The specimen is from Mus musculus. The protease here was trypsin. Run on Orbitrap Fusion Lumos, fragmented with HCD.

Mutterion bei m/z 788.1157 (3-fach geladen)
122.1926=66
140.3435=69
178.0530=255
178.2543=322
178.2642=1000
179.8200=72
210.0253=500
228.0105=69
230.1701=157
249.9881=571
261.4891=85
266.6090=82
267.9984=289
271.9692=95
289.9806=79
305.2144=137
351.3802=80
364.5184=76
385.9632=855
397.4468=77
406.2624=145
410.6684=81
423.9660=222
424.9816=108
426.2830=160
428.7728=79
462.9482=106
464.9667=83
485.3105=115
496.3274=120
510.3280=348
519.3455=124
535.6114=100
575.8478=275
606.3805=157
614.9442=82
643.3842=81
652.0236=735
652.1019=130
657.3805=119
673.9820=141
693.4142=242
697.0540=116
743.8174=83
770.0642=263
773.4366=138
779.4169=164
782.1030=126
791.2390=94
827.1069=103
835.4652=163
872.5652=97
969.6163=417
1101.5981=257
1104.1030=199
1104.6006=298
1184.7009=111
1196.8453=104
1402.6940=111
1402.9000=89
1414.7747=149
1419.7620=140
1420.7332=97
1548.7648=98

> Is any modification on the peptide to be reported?
Yes. Modification list: a TMTpro tag on the N-terminus and a TMTpro tag on K14.

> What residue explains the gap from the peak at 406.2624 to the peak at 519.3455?
Delta = 113.0831; match: leucine or isoleucine (L/I) (residue mass 113.0841).

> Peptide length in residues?
The peptide is 17 residues long.

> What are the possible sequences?
(tmtpro)-TLSSPTGTETNPPK(tmtpro)APR, 0.99

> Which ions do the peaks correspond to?
969.62: y6, 693.41: b4, 835.47: y13(2+), 606.38: b3, 406.26: b1, 305.21: intact tag, 782.10: prec-H2O(3+), 519.35: b2, 657.38: y9(2+), 485.31: y6(2+), 1184.70: y8, 872.57: y5

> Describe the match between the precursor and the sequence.
Calc. m/z 788.1122, error +4.4 ppm.

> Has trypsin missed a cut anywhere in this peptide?
1, located after K14.